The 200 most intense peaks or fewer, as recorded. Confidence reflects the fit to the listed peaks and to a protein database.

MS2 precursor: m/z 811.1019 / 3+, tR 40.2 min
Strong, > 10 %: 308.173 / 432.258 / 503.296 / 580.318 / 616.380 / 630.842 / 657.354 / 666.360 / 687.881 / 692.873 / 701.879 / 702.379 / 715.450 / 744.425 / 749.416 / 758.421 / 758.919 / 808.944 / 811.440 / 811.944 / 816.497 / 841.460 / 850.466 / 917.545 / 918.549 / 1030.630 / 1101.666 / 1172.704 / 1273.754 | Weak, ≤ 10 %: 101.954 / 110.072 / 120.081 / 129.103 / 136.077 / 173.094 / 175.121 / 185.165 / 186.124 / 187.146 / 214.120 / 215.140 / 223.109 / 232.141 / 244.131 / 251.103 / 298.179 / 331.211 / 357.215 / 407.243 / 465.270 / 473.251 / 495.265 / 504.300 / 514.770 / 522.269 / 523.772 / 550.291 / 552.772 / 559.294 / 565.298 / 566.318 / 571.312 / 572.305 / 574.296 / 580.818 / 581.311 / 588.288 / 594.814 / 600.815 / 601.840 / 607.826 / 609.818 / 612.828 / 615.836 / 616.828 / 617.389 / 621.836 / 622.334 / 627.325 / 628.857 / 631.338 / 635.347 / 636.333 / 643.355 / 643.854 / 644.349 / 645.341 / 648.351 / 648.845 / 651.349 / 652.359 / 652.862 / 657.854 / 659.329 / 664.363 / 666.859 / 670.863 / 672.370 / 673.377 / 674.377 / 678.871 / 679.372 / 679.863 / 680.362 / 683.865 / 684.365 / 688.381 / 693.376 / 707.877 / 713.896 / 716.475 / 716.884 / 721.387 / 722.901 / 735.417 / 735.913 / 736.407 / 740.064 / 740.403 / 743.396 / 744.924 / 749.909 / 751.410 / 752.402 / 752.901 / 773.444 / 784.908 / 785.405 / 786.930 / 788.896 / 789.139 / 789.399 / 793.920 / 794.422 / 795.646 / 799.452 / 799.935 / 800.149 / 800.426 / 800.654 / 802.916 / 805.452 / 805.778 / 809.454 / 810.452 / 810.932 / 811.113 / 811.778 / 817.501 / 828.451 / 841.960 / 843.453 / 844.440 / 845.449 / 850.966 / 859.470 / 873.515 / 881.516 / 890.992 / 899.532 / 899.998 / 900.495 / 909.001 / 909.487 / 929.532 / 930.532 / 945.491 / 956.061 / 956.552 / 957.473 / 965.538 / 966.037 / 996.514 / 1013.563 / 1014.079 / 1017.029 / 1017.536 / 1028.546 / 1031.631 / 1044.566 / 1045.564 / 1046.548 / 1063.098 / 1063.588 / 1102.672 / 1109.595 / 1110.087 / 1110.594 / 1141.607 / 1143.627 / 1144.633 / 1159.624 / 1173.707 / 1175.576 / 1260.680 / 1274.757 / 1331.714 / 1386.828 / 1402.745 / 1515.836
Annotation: 674.377 y5, 773.444 y6 +V, 929.532 y8 +GV, 465.270 y8^2+, 1044.566 y9 +D, 1143.627 y10 +V, 628.857 y11^2+ +L, 1017.029 y19^2+, 1109.595 y21^2+ +GK, 740.064 y21^3+, 214.120 b2 +NV, 957.473 b10, 552.772 b11^2+ +F, 1175.576 b12 +A, 588.288 b12^2+, 996.514 b20^2+, 129.103 y1-H2O, 657.354 y5-NH3, 495.265 b6-H2O, 186.124 a2, 110.072 imm. H, 120.081 imm. F, 740.403 y21^3+ M+1, 930.532 y8 M+1, 1017.536 y19^2+ M+1, 1045.564 y9 M+1, 1110.087 y21^2+ M+1, 1110.594 y21^2+ M+2, 1144.633 y10 M+1
What it could be:
  NVGKGGDDTLFALVDGVVSFHRK (90%)
Modified residues: none | Precursor mass error: +7.5 ppm | Matched intensity: 10% | Bonds covered: 11 of 22 | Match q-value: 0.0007 | From protein: Large ribosomal subunit protein bL27 (rpmA, A0A1M6FIC6) | Residues: 50-72

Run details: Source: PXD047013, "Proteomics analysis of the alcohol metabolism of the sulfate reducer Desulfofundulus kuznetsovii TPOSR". Taxon: Desulfofundulus sp. TPOSR. Recorded for this sample: strain: TPOSR (DSM 110707); genome: GCF_011393055.1; material: cells; treatment: lactate (20 mM) as electron donor; time: mid-exponential phase. The sample was digested using trypsin. Setup: Orbitrap Exploris 480, HCD.